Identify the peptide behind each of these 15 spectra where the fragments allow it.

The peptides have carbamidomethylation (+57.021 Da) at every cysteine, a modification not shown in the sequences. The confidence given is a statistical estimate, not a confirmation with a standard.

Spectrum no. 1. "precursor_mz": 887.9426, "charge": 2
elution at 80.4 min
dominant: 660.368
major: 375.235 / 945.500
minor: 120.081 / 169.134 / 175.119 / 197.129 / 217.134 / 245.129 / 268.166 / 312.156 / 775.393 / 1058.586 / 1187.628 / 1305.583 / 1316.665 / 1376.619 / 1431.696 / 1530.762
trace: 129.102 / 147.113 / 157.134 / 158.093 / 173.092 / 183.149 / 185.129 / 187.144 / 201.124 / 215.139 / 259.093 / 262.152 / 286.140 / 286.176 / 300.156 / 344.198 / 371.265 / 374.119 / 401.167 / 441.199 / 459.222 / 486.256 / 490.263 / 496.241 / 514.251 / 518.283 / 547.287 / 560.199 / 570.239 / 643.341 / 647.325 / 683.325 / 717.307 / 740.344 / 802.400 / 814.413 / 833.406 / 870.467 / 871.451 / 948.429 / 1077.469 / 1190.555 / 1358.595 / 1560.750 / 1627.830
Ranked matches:
- FPVDEELGLDLGDLSR (confidence 90%)
Explained intensity: 76%
Protein's organism: Homo sapiens
Fragment matches:
120.08,imm(F)
158.09,y1-NH3
169.13,internal-PV-CO
175.12,y1
197.13,internal-PV
201.12,internal-LS
217.13,a2
245.13,b2
259.09,internal-EE
262.15,y2
286.14,internal-GLD
300.16,internal-ELG
312.16,internal-PVD
344.20,b3
374.12,internal-DEE
375.24,y3
401.17,internal-DLGD
441.20,internal-PVDE
459.22,b4
490.26,y4
547.29,y5
570.24,internal-PVDEE
643.34,y6-NH3
660.37,y6
683.33,internal-PVDEEL
717.31,b6
775.39,y7
814.41,y15^2
870.47,y8-H2O
871.45,y8-NH3
945.50,y9
1058.59,y10
1187.63,y11
1316.67,y12
1431.70,y13
1530.76,y14
1627.83,y15

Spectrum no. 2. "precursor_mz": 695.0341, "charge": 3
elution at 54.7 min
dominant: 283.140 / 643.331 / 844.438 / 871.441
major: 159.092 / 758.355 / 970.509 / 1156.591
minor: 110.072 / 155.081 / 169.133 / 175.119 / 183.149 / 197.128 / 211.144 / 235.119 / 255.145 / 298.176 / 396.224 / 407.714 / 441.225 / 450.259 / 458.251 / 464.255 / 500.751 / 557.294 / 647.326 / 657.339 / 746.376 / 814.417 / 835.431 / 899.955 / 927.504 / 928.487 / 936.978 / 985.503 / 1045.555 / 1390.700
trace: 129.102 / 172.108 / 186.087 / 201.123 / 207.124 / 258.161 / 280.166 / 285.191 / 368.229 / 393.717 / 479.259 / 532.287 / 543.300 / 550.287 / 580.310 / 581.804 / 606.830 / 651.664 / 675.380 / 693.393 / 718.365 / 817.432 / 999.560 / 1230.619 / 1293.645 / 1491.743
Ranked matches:
- IPGQPVTPHWVLDGQPWR (confidence 99%)
Explained intensity: 85%
Protein's organism: Homo sapiens
Fragment matches:
110.07,imm(H)
155.08,internal-PG
159.09,imm(W)
169.13,internal-PV-CO
175.12,y1
183.15,a2
186.09,internal-GQ
197.13,internal-PV
201.12,internal-VT
207.12,internal-PH-CO
211.14,b2
235.12,internal-PH
280.17,internal-PVT-H2O
283.14,internal-PGQ
298.18,internal-PVT
368.23,a4
396.22,b4
441.23,y3-NH3
458.25,y3
464.26,b9^2
479.26,internal-PGQPV
532.29,internal-PVTPH
557.29,b10^2
580.31,internal-PGQPVT
606.83,b11^2
643.33,y5
647.33,y10^2
657.34,y17^3
675.38,b7-H2O
693.39,b7
718.37,internal-PVTPHW
746.38,y12^2
758.36,y6
835.43,y14-H2O^2
844.44,y14^2
871.44,y7
899.96,y15-NH3^2
927.50,b9
936.98,y16^2
970.51,y8
985.50,y17^2
1156.59,y9
1293.65,y10
1390.70,y11
1491.74,y12

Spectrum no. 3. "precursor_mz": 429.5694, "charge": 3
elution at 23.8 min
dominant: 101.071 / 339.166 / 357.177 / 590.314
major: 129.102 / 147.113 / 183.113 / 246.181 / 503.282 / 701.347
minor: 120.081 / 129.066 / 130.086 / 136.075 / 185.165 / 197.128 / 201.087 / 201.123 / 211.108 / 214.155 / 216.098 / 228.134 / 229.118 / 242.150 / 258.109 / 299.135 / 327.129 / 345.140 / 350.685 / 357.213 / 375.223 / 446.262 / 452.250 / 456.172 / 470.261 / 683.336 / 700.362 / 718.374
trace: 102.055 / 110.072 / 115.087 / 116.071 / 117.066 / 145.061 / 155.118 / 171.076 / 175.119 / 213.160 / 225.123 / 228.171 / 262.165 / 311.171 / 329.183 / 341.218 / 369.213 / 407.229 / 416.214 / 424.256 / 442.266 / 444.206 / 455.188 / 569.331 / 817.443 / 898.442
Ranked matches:
- Q(+0.98)VQLVQSGAEVK (confidence 65%)
- QVQ(+0.98)LVQSGAEVK (confidence 35%)
The doubt is over which residue is modified.
Fragment matches (top candidate):
101.07,imm(Q)
102.06,a1
117.07,internal-SG-CO
129.07,internal-GA
129.10,y1-H2O
130.09,y1-NH3
145.06,internal-SG
147.11,y1
185.17,internal-LV-CO
201.09,internal-AE
201.12,a2
211.11,b2-H2O
213.16,internal-LV
214.16,internal-QL-CO
216.10,internal-QS
228.13,internal-VQ
228.17,y2-H2O
229.12,b2
242.15,internal-QL
246.18,y2
258.11,internal-GAE
329.18,a3
339.17,b3-H2O
341.22,internal-VQL
345.14,internal-SGAE
350.69,y7-H2O^2
357.18,b3
357.21,y3-H2O
375.22,y3
442.27,a4
446.26,y4
452.25,b4-H2O
470.26,b4
503.28,y5
569.33,b5
590.31,y6
700.36,y7-H2O
701.35,y7-NH3
718.37,y7
817.44,y8

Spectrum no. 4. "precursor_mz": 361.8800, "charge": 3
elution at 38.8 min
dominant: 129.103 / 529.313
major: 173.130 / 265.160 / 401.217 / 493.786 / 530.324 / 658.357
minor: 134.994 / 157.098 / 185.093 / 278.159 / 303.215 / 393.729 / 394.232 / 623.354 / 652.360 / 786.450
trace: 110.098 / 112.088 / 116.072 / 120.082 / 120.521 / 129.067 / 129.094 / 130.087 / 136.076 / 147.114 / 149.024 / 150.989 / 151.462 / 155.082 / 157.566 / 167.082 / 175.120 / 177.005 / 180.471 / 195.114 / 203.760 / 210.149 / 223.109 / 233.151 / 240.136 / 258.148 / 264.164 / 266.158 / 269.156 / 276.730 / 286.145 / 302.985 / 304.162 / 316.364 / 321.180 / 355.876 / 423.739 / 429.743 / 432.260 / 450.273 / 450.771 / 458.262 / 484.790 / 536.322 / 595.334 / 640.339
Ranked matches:
- PSIKEPERK (confidence 99%)
Explained intensity: 61%
Protein's organism: Homo sapiens
Fragment matches:
112.09,imm(R-NH3)
129.10,y1-H2O
130.09,y1-NH3
147.11,y1
157.10,a2
167.08,b2-H2O
185.09,b2
240.14,internal-KE-H2O
258.15,internal-KE
265.16,y4^2
269.16,b5-H2O^2
278.16,b5^2
303.22,y2
355.88,p-H2O^3
393.73,y6^2
394.23,y6^2+i
432.26,y3
450.27,y7^2
450.77,y7^2+i
458.26,internal-SIKE
493.79,y8^2
529.31,y4
640.34,y5-H2O
658.36,y5
786.45,y6

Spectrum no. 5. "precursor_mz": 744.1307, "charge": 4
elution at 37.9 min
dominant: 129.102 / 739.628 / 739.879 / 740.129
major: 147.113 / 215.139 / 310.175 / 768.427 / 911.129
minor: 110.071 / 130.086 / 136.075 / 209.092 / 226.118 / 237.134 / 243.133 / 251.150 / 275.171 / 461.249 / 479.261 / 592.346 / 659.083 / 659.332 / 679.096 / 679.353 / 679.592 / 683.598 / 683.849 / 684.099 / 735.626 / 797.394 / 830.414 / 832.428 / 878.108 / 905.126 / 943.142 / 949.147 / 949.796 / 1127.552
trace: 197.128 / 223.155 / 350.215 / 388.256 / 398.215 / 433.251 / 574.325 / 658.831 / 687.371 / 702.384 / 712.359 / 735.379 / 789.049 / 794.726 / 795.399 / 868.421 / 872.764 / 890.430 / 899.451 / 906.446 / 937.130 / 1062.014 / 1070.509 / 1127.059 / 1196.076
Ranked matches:
- QLVKDHNRIAPIEDECAAFYSQLKK (confidence 60%)
Fragment matches:
110.07,imm(H)
129.10,y1-H2O
130.09,y1-NH3
136.08,imm(Y)
147.11,y1
683.85,y23^4
684.10,y23^4+i
739.63,p-H2O^4
739.88,p-NH3^4
740.13,p-NH3^4+i
797.39,y20^3
943.14,b24^3
949.15,y24^3
1127.06,y19^2
1127.55,y19^2+i

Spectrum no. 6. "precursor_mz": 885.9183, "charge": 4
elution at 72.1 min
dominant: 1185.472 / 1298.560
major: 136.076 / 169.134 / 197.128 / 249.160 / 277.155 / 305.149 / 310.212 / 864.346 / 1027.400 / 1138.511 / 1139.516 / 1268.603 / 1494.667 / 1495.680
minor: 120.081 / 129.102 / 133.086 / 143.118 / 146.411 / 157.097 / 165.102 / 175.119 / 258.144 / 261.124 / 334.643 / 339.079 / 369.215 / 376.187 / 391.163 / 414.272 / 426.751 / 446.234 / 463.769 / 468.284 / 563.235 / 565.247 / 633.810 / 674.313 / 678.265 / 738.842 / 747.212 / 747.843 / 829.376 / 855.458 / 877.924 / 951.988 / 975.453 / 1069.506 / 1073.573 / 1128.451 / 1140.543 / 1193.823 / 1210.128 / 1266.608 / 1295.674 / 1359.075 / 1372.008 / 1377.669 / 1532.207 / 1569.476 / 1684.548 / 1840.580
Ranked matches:
- (+42.01)-VPPPFPPIQGCMHGGRIYPVLGTYWDNCNR (confidence 90%)
Explained intensity: 37%
Protein's organism: Homo sapiens
Fragment matches:
120.08,imm(F)
136.08,imm(Y)
175.12,y1
310.21,internal-PVL
468.28,internal-PVLGT
563.24,y4
678.27,y5
738.84,y12-H2O^2
747.84,y12^2
829.38,y13^2
864.35,y6
1027.40,y7
1128.45,y8
1185.47,y9
1298.56,y10
1494.67,y12
1495.68,y12+i

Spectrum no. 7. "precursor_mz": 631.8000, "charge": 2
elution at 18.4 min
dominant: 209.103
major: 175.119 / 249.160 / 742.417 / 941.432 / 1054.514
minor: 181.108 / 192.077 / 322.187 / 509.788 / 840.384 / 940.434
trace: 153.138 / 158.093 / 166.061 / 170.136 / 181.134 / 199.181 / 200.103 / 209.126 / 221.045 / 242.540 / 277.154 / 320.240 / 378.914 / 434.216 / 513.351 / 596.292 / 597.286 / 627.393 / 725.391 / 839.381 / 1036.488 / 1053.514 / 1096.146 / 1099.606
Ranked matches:
- AHLTNQ(+0.98)YMQR (confidence 50%)
- AHLTN(+0.98)QYMQR (confidence 45%)
The doubt is over which residue is modified.
Fragment matches (top candidate):
158.09,y1-NH3
175.12,y1
181.11,a2
209.10,b2
322.19,b3
434.22,y3
596.29,y9^2
597.29,y4
941.43,y7
1036.49,y8-H2O
1054.51,y8

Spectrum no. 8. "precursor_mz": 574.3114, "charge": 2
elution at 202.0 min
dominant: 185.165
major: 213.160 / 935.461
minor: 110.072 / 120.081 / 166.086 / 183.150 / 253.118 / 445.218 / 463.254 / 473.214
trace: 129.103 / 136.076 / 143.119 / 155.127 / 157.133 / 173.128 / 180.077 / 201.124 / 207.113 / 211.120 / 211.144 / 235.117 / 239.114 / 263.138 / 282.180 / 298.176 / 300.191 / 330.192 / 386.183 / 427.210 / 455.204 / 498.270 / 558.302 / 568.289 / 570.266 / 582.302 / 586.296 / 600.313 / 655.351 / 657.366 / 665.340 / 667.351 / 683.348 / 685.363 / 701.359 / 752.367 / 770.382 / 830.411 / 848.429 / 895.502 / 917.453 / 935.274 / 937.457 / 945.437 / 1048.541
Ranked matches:
- VLSFTHPISF (confidence 99%)
Explained intensity: 81%
Protein's organism: Homo sapiens
Fragment matches:
110.07,imm(H)
120.08,imm(F)
166.09,y1
173.13,internal-LS-CO
183.15,internal-PI-CO
185.17,a2
201.12,internal-LS
211.12,internal-TH-CO
211.14,internal-PI
213.16,b2
235.12,internal-HP
239.11,internal-TH
253.12,y2
282.18,b3-H2O
298.18,internal-PIS
300.19,b3
386.18,internal-FTH
463.25,y4
473.21,internal-SFTH
582.30,y5-H2O
600.31,y5
657.37,a6
667.35,b6-H2O
683.35,y6-H2O
685.36,b6
701.36,y6
830.41,y7-H2O
848.43,y7
895.50,b8
917.45,y8-H2O
935.46,y8
1048.54,y9

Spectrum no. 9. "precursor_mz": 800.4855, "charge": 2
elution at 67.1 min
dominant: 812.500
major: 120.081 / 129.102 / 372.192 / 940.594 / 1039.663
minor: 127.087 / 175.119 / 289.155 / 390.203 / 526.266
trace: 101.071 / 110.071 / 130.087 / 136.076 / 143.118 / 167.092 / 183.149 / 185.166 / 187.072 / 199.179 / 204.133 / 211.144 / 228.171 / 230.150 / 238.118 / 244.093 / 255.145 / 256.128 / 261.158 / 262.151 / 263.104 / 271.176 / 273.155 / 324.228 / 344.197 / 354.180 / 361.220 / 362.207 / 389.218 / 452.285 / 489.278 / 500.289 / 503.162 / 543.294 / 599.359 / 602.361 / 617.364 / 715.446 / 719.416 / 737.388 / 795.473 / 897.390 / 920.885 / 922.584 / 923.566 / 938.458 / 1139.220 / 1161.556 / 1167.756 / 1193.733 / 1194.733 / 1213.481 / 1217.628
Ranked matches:
- (+42.01)-NYIKVKPLLVQSR (confidence 99%)
Explained intensity: 48%
Protein's organism: Homo sapiens
Fragment matches:
101.07,imm(Q)
136.08,imm(Y)
175.12,y1
183.15,internal-PL-CO
211.14,internal-PL
228.17,internal-KV
262.15,y2
324.23,internal-PLL
489.28,y4
543.29,b4-H2O
602.36,y5
715.45,y6
795.47,y7-NH3
812.50,y7
922.58,y8-H2O
923.57,y8-NH3
940.59,y8
1039.66,y9
1167.76,y10
1193.73,b10-NH3
1194.73,b10-NH3+i

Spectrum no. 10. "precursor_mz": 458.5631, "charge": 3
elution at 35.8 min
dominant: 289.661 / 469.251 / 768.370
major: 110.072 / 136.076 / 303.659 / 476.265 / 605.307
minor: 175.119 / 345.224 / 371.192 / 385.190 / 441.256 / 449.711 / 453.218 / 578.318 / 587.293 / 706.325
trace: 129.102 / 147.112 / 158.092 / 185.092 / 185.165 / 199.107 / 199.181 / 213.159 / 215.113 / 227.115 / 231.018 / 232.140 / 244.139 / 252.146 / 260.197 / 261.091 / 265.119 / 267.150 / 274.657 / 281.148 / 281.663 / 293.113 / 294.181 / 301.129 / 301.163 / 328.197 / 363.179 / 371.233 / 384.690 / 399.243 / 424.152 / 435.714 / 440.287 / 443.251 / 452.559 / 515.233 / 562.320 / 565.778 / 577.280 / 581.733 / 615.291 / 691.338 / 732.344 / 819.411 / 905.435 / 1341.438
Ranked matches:
- SRGPAHYEMLGR (confidence 99%)
Explained intensity: 74%
Protein's organism: Homo sapiens
Fragment matches:
110.07,imm(H)
136.08,imm(Y)
158.09,y1-NH3
175.12,y1
215.11,y2-NH3
227.12,b2-NH3
232.14,y2
244.14,b2
261.09,internal-EM
265.12,internal-YE-CO
293.11,internal-YE
301.13,internal-HY
301.16,b3
303.66,b6^2
328.20,y3-NH3
345.22,y3
363.18,internal-GPAH
384.69,y6^2
385.19,b7^2
424.15,internal-YEM
441.26,a5
449.71,b8^2
452.56,p-H2O^3
453.22,y7^2
469.25,b5
476.27,y4
515.23,b9^2
565.78,y10^2
587.29,y5-H2O
605.31,y5
768.37,y6
905.44,y7

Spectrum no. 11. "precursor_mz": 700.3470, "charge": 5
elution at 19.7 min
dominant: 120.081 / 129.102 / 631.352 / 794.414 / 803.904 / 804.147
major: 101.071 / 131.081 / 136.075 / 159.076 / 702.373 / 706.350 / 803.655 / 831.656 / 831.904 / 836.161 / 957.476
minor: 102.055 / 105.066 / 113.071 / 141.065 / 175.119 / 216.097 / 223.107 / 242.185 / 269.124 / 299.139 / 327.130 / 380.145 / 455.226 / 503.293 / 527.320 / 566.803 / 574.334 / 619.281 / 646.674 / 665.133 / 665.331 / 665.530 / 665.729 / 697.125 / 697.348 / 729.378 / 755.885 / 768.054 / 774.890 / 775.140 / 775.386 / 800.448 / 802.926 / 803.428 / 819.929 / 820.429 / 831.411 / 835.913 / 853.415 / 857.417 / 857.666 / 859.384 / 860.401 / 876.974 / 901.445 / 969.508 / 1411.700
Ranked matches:
- ASQN(+0.98)SFRIEYDTFGELKVPNDKYYGAQTVR (confidence 50%)
- ASQNSFRIEYDTFGELKVPNDKYYGAQTVR via the M+1 peak (confidence 30%)
- ASQ(+0.98)NSFRIEYDTFGELKVPNDKYYGAQTVR (confidence 5%)
Protein's organism: Homo sapiens
Fragment matches (top candidate):
101.07,imm(Q)
102.06,imm(E)
120.08,imm(F)
131.08,a2
136.08,imm(Y)
141.07,b2-H2O
159.08,b2
175.12,y1
269.12,b3-H2O
327.13,internal-PND
380.15,internal-YDT
455.23,internal-KYY
503.29,y4
574.33,y5
631.35,y6
646.67,y17^3
697.35,y12-H2O^2
706.35,y12^2
729.38,y19^3
755.89,y13^2
794.41,y7
819.93,y14^2
820.43,y14^2+i
957.48,y8
969.51,y17^2
1411.70,y12

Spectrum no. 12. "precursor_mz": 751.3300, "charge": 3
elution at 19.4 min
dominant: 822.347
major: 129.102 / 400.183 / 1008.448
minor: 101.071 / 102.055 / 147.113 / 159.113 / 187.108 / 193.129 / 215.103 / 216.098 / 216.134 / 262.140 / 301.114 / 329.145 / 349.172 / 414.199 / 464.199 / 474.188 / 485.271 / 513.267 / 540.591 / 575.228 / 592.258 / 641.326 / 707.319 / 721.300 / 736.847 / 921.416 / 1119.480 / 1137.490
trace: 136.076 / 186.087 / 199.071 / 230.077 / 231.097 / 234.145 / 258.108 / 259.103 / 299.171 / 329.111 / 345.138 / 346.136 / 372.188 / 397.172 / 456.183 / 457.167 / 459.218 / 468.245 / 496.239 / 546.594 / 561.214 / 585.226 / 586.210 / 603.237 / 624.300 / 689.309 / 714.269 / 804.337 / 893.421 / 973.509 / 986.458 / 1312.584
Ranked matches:
- VDNALQSGNSQ(+0.98)ESVTEQDSKD (confidence 40%)
- VDNALQSGN(+0.98)SQESVTEQDSKD (confidence 35%)
- VDNALQSGNSQESVTEQDSKD via the M+1 peak (confidence 20%)
Fragment matches (top candidate):
101.07,imm(Q)
102.06,imm(E)
186.09,internal-NA
187.11,a2
215.10,b2
216.10,internal-QS
216.13,internal-SK
230.08,internal-DN
231.10,internal-TE
258.11,internal-EQ
259.10,internal-SGN
262.14,y2
299.17,internal-NAL
301.11,internal-DNA
329.15,b3
346.14,internal-SGNS
349.17,y3
372.19,a4
400.18,b4
414.20,internal-DNAL
459.22,internal-QDSK
464.20,y4
485.27,a5
496.24,b5-NH3
513.27,b5
575.23,y5-NH3
592.26,y5
624.30,b6-NH3
641.33,b6
721.30,y6
804.34,y7-H2O
822.35,y7
921.42,y8
986.46,b10
1008.45,y9
1119.48,y10-H2O
1137.49,y10

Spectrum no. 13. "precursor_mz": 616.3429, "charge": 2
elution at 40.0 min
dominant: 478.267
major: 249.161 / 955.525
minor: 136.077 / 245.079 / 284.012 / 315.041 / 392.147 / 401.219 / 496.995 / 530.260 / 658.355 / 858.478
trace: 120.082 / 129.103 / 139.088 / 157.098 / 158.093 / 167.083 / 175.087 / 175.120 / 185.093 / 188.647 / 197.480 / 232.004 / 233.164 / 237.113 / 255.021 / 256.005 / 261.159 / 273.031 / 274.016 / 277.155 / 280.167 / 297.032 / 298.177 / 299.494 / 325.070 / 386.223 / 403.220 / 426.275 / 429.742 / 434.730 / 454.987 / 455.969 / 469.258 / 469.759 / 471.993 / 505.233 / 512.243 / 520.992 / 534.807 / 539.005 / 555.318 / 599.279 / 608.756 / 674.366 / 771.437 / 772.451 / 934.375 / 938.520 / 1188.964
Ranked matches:
- YLPSIKEPER (confidence 99%)
Explained intensity: 67%
Protein's organism: Homo sapiens
Fragment matches:
136.08,imm(Y)
157.10,internal-PS-CO
158.09,y1-NH3
167.08,internal-PS-H2O
175.12,y1
185.09,internal-PS
249.16,a2
277.16,b2
280.17,internal-LPS-H2O
298.18,internal-LPS
386.22,y6^2
401.22,y3
426.28,internal-PSIK
429.74,y7^2
469.26,y8-H2O^2
469.76,y8-NH3^2
478.27,y8^2
512.24,y4-H2O
530.26,y4
534.81,y9^2
555.32,internal-PSIKE
658.36,y5
771.44,y6
858.48,y7
955.53,y8

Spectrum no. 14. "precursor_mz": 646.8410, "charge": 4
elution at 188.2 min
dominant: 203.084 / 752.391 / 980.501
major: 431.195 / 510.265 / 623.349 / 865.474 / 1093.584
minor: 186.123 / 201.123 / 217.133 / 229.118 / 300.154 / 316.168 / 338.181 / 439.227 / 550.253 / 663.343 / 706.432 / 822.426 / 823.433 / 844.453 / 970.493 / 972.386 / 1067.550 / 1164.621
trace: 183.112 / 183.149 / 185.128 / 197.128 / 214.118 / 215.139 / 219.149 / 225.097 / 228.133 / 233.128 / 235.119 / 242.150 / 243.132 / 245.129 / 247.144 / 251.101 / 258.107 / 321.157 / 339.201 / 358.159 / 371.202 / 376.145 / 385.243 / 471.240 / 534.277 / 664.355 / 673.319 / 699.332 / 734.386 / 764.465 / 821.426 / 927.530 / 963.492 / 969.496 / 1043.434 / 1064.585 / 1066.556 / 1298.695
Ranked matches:
- REYQELLNVKM(+15.99)ALDIEIATYR (confidence 90%)
Explained intensity: 57%
Protein's organism: Homo sapiens
Fragment matches:
185.13,internal-AL
186.12,internal-NV-CO
201.12,internal-LD-CO
214.12,internal-NV
215.14,internal-EL-CO
228.13,internal-LN
229.12,internal-LD
243.13,internal-EL
258.11,internal-QE
300.15,internal-ALD
321.16,y2-NH3
338.18,y2
358.16,internal-DIE
439.23,y3
471.24,internal-LDIE
510.27,y4
623.35,y5
734.39,y6-H2O
752.39,y6
865.47,y7
980.50,y8
1093.58,y9
1164.62,y10

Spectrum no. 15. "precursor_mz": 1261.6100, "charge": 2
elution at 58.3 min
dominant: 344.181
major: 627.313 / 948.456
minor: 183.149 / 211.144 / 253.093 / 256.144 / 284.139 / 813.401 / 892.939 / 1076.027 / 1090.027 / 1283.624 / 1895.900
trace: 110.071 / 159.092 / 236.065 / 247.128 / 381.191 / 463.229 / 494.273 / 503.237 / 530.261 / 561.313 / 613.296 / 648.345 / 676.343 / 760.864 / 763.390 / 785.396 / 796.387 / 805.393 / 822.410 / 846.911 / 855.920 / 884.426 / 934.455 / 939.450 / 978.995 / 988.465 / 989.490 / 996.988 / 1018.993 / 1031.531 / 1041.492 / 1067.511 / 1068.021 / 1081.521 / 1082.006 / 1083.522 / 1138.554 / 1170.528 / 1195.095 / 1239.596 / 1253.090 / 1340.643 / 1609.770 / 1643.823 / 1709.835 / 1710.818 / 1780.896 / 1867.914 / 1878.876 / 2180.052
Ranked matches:
- DHPLGGVHPMELGPTATGQPWPLD (confidence 99%)
Explained intensity: 85%
Protein's organism: Homo sapiens
Fragment matches:
110.07,imm(H)
159.09,imm(W)
183.15,internal-PL-CO
211.14,internal-PL
247.13,y2
253.09,b2
256.14,internal-PW-CO
284.14,internal-PW
344.18,y3
381.19,internal-PWP
463.23,b4
494.27,internal-PWPL
530.26,y4
561.31,internal-PLGGVH
627.31,y5
648.35,a7
676.34,b7
760.86,b15-H2O^2
796.39,b16-H2O^2
805.39,b16^2
813.40,b8
846.91,b17-H2O^2
855.92,b17^2
884.43,b18^2
939.45,b19-H2O^2
948.46,b19^2
988.47,b20-NH3^2
996.99,b20^2
1041.49,b10
1067.51,y10-H2O
1081.52,b21-NH3^2
1090.03,b21^2
1138.55,b22^2
1170.53,b11
1195.10,b23^2
1239.60,y12
1253.09,p-NH3^2
1283.62,b12
1340.64,b13
1609.77,b16
1709.84,y16
1710.82,b17
1867.91,a19
1878.88,b19-NH3
1895.90,b19

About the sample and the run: The material is from Homo sapiens. Fragmentation | HCD.